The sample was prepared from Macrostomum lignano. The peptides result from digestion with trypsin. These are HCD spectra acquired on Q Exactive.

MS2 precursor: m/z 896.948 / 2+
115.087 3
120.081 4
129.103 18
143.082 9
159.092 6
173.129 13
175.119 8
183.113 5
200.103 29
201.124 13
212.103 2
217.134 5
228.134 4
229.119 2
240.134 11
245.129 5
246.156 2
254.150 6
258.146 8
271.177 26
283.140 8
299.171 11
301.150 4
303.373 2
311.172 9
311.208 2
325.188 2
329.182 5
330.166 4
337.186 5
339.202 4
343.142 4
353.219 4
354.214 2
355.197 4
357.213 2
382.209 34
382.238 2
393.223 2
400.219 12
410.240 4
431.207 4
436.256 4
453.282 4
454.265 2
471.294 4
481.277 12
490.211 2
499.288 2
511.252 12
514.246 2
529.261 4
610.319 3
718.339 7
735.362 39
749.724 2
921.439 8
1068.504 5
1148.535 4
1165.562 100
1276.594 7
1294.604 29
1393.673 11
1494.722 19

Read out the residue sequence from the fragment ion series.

The precursor m/z of 896.948 at charge 2+ translates to a neutral mass of 1791.881 Da.

y series, reading in from the C-terminus, initial value water plus a proton (19.018):
y1 175.119: +156.101 = R
y2 246.156: +71.037 = A
y3 393.223: +147.067 = F
y 735.362: +342.139 = unidentified residues
y 921.439: +186.077 = W
y 1068.504: +147.065 = F
y 1165.562: +97.058 = P
y 1294.604: +129.042 = E
y 1393.673: +99.069 = V
y 1494.722: +101.049 = T
Last y ion to whole peptide (MH+): 298.17 = unidentified residues

From the N-terminus, the b series, with one proton (1.007) as its origin:
b2 143.082: +142.075 = a mass that would fit A + A
b3 200.103: +57.021 = G
b4 299.171: +99.068 = V
b5 400.219: +101.048 = T
b6 499.288: +99.069 = V

That gives <gap 142.075>GVTVEPFW<gap 342.139>FAR; these steps do not settle the rest.

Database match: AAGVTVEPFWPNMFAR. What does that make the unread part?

Gap 142.075 -> AA (142.074)
Gap 342.139 -> PNM (342.136)
The peptide's calculated mass is 1791.877 Da.

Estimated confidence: 0.99
Matched peaks:
y9 1165.562
y6 735.362
b5-H2O 382.209
b3 200.103
y10 1294.604
a4 271.177
y12 1494.722
internal-VT-CO 173.129
internal-VT 201.124
b6-H2O 481.277
b5 400.219
y11 1393.673
b4 299.171
internal-GVT-H2O 240.134
b2 143.082
internal-GVT 258.146
y7 921.439
y1 175.119
y6-NH3 718.339
y10-H2O 1276.594
imm W 159.092
internal-VT-H2O 183.113
internal-PF-CO 217.134
y8 1068.504
internal-PF 245.129
internal-AGVT 329.182
internal-AGV 228.134
y9-NH3 1148.535
internal-PNM 343.142
internal-TVE 330.166
internal-PFW 431.207
a6 471.294
imm F 120.081
a2 115.087
b7-H2O 610.319
internal-VE 229.119
b6 499.288
y2 246.156
y3 393.223
internal-PN 212.103
internal-PNMF 490.211
internal-GVTV 357.213